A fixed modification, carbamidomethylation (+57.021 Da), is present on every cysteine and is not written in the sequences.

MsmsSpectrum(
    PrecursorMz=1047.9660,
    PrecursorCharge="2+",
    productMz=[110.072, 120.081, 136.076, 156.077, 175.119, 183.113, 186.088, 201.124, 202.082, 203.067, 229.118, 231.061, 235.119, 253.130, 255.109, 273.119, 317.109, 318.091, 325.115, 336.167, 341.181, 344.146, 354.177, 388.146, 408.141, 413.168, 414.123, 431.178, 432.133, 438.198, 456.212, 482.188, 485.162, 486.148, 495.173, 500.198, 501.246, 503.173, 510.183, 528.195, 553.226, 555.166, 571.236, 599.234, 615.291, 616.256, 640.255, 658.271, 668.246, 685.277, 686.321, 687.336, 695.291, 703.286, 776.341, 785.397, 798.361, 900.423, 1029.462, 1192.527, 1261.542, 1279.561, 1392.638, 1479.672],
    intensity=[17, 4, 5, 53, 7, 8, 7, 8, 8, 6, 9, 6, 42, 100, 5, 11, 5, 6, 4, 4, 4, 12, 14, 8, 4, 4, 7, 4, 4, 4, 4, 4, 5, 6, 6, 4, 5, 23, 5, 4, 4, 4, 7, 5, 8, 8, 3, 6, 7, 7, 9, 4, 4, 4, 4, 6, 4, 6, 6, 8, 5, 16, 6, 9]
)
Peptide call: IDDSNASLSYEDVANFTPH - almost certain
Modifications: none
Elemental formula: C90H131N23O35
Calculated monoisotopic mass: 2093.9178 Da
Precursor error: -0.2 ppm
Matched intensity: 79%
Bonds covered: 16 of 18
From protein: Leukotriene A-4 hydrolase isoform X1 (LOC118266432, A0A9R0EHW0)
Organism: Spodoptera frugiperda
Peptide ends: one end was not made by the enzyme
Order not fixed by the main ion series: I1-D2, N5-A6
Identified fragments: [(110.072, "Imm-H"), (120.081, "Imm-F"), (136.076, "Imm-Y"), (156.077, "y1"), (186.088, "internal NA"), (201.124, "a2"), (202.082, "internal SN"), (203.067, "internal DS"), (229.118, "b2"), (231.061, "internal DD"), (235.119, "y2-H2O"), (253.130, "y2"), (255.109, "internal SNA-H2O"), (273.119, "internal SNA"), (317.109, "internal DSN"), (318.091, "internal DDS"), (336.167, "y3-H2O"), (344.146, "b3"), (354.177, "y3"), (388.146, "internal DSNA"), (408.141, "internal YED"), (413.168, "b4-H2O"), (431.178, "b4"), (432.133, "internal DDSN"), (495.173, "internal SYED"), (501.246, "y4"), (528.195, "b5-NH3"), (599.234, "b6-NH3"), (615.291, "y5"), (616.256, "b6"), (685.277, "b7-H2O"), (686.321, "y6"), (687.336, "y6 M+1"), (703.286, "b7"), (785.397, "y7"), (798.361, "b8-H2O"), (900.423, "y8"), (1029.462, "y9"), (1192.527, "y10"), (1261.542, "y11-H2O"), (1279.561, "y11"), (1392.638, "y12"), (1479.672, "y13")]

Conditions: Organisms in this study: Spodoptera frugiperda and Trichoplusia ni. The sample: strain: Sf21; material: cells; extract: tryptic peptides, high pH reversed-phase prefractionated; method: MaxQuant Andromeda peak list, HCD FTMS. Digested with trypsin. Fragment peaks have been charge-reduced to 1+ wherever their charge could be determined.